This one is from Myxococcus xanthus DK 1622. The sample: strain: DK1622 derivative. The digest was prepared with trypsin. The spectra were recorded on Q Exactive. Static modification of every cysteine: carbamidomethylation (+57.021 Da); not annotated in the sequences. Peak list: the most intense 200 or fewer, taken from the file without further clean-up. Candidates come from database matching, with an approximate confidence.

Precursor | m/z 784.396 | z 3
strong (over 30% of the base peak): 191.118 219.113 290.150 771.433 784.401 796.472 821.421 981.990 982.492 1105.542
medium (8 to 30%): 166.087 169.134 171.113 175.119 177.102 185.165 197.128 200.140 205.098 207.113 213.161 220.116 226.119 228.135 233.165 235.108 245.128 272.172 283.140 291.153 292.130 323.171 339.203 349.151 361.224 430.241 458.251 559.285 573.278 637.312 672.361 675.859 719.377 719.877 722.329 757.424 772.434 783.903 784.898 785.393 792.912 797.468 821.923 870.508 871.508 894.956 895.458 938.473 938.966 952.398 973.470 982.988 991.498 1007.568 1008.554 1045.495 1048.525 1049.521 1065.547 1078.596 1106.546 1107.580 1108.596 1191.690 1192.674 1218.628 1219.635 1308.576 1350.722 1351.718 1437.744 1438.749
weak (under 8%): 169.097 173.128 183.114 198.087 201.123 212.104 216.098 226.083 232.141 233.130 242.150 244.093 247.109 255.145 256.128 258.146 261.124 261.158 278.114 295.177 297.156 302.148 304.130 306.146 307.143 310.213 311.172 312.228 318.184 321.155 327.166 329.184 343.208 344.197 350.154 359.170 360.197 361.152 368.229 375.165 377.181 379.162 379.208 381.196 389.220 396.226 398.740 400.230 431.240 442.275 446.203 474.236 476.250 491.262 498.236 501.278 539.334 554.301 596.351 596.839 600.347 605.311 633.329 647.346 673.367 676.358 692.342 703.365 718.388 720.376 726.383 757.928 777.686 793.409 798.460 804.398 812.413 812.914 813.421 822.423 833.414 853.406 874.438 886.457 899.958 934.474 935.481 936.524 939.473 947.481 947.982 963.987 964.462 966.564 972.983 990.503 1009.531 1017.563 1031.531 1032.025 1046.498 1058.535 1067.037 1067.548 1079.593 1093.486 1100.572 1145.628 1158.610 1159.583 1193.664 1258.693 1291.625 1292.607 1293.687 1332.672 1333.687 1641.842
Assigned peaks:
y1 175.12
y2 272.17
y3 343.21
y4 430.24
y5 559.29
y6 672.36
y7 771.43
y8 870.51
y9 1007.57
y10 1078.60
y12 1293.69
y12^2 647.35
y13 1350.72
y13^2 675.86
y14 1437.74
y14^2 719.38
y15^2 792.91
y16 1641.84
y16^2 821.42
y17^2 894.96
y18^2 938.47
y19^2 981.99
y20^2 1031.53
y21^2 1067.04
b2 219.11
b3 290.15
b4 389.22
b5 476.25
y2-NH3 255.15
y4-NH3^2 207.11
y16-H2O^2 812.41
y19-H2O^2 972.98
y19-NH3^2 973.47
y21-NH3^2 1058.54
b7-H2O 692.34
a2 191.12
a4 361.22
parent^3 784.40
int. AP 169.10
int. AV 171.11
int. FG-CO 177.10
int. VL-CO 185.17
int. TN-H2O 198.09
int. FG 205.10
int. VL 213.16
int. TN 216.10
int. SF 235.11
int. AAV 242.15
int. SAP 256.13
int. AVS 258.15
int. SFG 292.13
int. VVL 312.23
int. AAVS 329.18
int. GFSG 349.15
int. SSFG 379.16
b2 13C 220.12
b3 13C 291.15
int. GFSG 13C 350.15
y6 13C 673.37
y13^2 13C 676.36
y14^2 13C 719.88
y14^2 13C2 720.38
y7 13C 772.43
y15^2 13C 793.41
y16-H2O^2 13C 812.91
y16-H2O^2 13C2 813.42
y16^2 13C 821.92
y16^2 13C2 822.42
y8 13C 871.51
y17^2 13C 895.46
y19^2 13C 982.49
y19^2 13C2 982.99
y20^2 13C 1032.03
y21^2 13C 1067.55
y10 13C 1079.59
y13 13C 1351.72
y14 13C 1438.75
Proposed peptides:
* FAAVSSFGFSGTNAHVVLESAPR [near certain, 99%]
Modified residues: none; Elemental formula: C106H159N29O32; Calculated monoisotopic mass: 2350.1706 Da; Bond coverage: 20 of 22; Protein match: Polyketide synthase type I (MXAN_4298, Q1D4F0); Location: 441-463; Observed mass: 2350.166 Da; Order not fixed by the main ion series: F1-A2, T12-N13